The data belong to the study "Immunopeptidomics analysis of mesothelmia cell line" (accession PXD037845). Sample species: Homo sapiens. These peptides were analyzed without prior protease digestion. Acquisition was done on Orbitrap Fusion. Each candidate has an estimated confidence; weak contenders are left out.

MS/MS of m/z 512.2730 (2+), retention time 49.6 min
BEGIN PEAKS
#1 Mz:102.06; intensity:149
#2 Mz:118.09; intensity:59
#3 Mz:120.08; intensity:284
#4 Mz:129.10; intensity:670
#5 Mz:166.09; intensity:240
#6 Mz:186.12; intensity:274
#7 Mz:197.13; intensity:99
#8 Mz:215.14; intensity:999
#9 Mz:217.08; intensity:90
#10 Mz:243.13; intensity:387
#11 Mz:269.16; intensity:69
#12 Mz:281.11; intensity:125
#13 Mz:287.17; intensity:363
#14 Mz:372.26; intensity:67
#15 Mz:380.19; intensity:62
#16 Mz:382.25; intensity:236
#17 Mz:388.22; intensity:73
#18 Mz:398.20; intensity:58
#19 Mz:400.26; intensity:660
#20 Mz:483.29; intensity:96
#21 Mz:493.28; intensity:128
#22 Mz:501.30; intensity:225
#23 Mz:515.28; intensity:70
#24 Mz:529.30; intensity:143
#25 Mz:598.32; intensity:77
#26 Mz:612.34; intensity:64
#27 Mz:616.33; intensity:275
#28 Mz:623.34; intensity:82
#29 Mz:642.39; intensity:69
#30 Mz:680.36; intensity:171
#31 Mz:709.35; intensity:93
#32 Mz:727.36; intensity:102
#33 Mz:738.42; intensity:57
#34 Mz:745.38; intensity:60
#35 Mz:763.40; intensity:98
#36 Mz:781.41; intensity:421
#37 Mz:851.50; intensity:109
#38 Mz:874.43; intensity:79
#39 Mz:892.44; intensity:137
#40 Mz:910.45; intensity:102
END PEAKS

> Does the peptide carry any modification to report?
No modification to report.

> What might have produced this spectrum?
LETGKITDF (prob. 0.99)

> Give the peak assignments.
102.06 is immonium E; 120.08 is immonium F; 166.09 is y1; 186.12 is int(GK); 215.14 is a2; 217.08 is int(TD); 243.13 is b2; 269.16 is int(TGK-H2O); 281.11 is y2; 287.17 is int(TGK); 400.26 is int(TGKI); 501.30 is a5; 529.30 is b5; 623.34 is y5; 642.39 is b6; 680.36 is y6; 763.40 is y7-H2O; 781.41 is y7; 892.44 is y8-H2O; 910.45 is y8

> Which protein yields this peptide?
Small ribosomal subunit protein eS4, X isoform (RPS4X, P62701), residues 164 to 172.